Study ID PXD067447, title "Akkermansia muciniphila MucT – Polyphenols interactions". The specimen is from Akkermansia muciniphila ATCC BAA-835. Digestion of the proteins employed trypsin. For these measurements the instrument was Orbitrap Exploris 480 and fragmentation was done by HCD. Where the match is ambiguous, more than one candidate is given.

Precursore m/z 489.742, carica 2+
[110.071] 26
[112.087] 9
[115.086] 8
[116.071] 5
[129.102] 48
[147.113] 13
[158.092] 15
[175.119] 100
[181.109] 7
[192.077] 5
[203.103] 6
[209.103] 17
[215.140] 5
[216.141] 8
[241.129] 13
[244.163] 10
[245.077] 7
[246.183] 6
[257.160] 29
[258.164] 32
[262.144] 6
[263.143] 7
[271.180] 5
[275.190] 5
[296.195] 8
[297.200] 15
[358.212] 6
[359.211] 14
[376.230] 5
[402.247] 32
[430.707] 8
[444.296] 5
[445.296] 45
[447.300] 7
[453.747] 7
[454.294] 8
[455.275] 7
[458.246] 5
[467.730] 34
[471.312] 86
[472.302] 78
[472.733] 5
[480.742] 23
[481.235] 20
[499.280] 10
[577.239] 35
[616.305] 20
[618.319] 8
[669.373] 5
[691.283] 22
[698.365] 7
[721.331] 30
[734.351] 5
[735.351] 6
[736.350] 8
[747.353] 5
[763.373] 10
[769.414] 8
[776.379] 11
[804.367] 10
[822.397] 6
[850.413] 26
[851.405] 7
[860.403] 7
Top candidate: TRCTDNLR (prob. 99%)
Calculated monoisotopic mass: 977.4713 Da; Matched intensity: 30%; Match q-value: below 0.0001; Protein's organism: Akkermansia muciniphila; Stretches of unproven order: T1-R2, T4-D5
Ion assignments: {"y1": 175.119, "y3": 402.247, "y5": 618.319, "y6": 721.331, "b5": 577.239, "b6": 691.283, "b7": 804.367, "y1-17": 158.092, "y2-17": 271.180, "y7-17": 860.403, "y7-17^2": 430.707, "b2-17": 241.129, "precursor-18^2": 480.742, "R-17 immonium": 112.087}